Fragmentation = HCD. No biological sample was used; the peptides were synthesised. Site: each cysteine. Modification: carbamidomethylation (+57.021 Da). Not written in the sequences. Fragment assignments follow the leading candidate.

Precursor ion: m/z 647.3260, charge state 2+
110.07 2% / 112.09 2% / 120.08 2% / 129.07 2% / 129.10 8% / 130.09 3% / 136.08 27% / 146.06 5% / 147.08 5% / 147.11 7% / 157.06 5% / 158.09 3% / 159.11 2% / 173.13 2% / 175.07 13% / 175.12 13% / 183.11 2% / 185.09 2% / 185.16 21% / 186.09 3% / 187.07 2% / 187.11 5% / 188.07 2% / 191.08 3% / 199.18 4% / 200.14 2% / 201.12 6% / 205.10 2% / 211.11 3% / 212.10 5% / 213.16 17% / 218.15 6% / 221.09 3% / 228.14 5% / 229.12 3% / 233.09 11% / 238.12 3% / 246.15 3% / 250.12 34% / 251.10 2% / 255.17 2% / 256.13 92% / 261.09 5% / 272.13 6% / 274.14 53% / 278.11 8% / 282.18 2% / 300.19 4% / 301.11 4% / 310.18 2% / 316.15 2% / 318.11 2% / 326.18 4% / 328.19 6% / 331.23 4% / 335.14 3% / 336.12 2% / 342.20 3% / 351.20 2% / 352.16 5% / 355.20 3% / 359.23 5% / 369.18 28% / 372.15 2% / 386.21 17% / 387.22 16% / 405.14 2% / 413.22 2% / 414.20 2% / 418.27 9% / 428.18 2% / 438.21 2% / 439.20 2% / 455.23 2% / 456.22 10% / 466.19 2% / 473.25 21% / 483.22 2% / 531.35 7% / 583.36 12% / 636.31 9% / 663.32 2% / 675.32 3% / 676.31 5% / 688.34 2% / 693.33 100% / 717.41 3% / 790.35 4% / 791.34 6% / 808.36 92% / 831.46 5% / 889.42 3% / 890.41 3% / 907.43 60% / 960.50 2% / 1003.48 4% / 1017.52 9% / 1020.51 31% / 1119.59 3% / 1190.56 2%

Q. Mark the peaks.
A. y1 175.12, y3 386.21, y4 473.25, y5 636.31, y6 693.33, y7 808.36, y8 907.43, y9 1020.51, y10 1119.59, b2 175.07, b3 274.14, b4 387.22, y1-NH3 158.09, y2-NH3 272.13, y3-NH3 369.18, y4-H2O 455.23, y4-NH3 456.22, y6-H2O 675.32, y6-NH3 676.31, y7-H2O 790.35, y7-NH3 791.34, y8-H2O 889.42, y9-NH3 1003.48, b2-H2O 157.06, b3-H2O 256.13, a2 147.08, a3 246.15, a4 359.23, internal-SV-CO 159.11, internal-SP 185.09, internal-VL-CO 185.16, internal-SV 187.11, internal-PN 212.10, internal-VL 213.16, internal-GY 221.09, internal-YS-H2O 233.09, internal-YS 251.10, internal-SVL-H2O 282.18, internal-SVL 300.19, internal-LVD 328.19, internal-DGY 336.12, Imm-R-NH3 112.09, Imm-Y 136.08

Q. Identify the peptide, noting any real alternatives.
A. SSVLVDGYSPNR
Confidence: almost certain, 99%

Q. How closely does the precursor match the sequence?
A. The deviation from the calculated m/z of 647.3253 is +1.1 ppm.